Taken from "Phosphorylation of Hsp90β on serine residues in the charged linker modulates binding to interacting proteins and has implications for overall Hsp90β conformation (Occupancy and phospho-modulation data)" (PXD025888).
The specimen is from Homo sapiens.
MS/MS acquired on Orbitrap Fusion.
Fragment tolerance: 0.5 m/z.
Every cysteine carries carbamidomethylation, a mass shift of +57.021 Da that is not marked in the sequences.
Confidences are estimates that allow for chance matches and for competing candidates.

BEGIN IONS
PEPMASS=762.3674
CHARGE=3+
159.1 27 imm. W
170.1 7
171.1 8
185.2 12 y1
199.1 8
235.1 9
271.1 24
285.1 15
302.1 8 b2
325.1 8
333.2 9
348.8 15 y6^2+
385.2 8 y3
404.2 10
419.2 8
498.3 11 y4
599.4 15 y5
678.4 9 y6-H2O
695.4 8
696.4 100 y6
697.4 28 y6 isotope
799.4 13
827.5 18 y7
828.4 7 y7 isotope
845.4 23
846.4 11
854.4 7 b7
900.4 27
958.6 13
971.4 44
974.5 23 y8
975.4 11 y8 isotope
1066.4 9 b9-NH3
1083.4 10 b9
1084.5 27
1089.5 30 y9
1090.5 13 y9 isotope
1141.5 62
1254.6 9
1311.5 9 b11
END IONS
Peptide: WDETK(+8)GEDNIDFMPTILSR(+10)
Match probability: 99%
Theoretical neutral mass: 2284.0801 Da | Source protein: DNA replication licensing factor MCM5 (MCM5, P33992) | Protein's organism: Homo sapiens | Neutral mass: 2284.080 Da